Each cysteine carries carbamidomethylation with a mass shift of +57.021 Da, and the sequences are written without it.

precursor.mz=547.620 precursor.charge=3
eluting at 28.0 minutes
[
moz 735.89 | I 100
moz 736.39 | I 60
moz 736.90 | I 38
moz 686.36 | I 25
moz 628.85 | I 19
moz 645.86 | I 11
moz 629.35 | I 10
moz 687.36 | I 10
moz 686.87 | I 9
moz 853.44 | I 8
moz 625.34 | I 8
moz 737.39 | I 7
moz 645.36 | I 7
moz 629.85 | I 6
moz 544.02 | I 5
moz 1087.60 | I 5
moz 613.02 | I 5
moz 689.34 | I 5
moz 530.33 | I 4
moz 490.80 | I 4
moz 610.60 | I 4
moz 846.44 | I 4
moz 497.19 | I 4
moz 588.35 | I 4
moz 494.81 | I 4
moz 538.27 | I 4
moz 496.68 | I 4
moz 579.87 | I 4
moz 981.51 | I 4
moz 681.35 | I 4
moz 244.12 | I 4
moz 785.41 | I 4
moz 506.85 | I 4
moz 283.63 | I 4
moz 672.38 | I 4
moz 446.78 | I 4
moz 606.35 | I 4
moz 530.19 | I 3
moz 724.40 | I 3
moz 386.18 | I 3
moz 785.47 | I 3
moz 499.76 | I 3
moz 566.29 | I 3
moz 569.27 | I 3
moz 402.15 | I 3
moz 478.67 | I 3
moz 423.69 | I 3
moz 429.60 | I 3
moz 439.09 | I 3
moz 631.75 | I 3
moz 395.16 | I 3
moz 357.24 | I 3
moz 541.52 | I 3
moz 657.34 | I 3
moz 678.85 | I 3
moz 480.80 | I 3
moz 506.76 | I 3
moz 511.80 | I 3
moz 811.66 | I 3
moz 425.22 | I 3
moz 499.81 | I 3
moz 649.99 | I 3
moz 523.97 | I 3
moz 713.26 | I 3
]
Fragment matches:
- 497.19: y4+
- 625.34: y5+ +K
- 724.40: y6+ +V
- 853.44: y7+ +E
- 981.51: y8+ +K
- 628.85: y11++ +GAF
- 686.36: y12++ +D
- 735.89: y13++ +V
- 785.41: y14++ +V
Ranking: {"AVVDGAFKEVKLSDY": "confident, 99%"}
Modifications: none
Formula: C75H117N17O24
Calculated mass: 1639.8457 Da
Intensity explained: 36%
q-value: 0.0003
Source protein: Peroxiredoxin-2 (PRDX2, P32119)
Position in protein: 19-33
Protein's organism: Homo sapiens
Order not shown by the fragments: G5-F7, L12-Y15

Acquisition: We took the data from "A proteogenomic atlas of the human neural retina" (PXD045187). The sample was sourced from Homo sapiens. Digested with chymotrypsin. Spectra were acquired on timsTOF Pro 2. The fragment scans are low resolution (about ±0.5 m/z).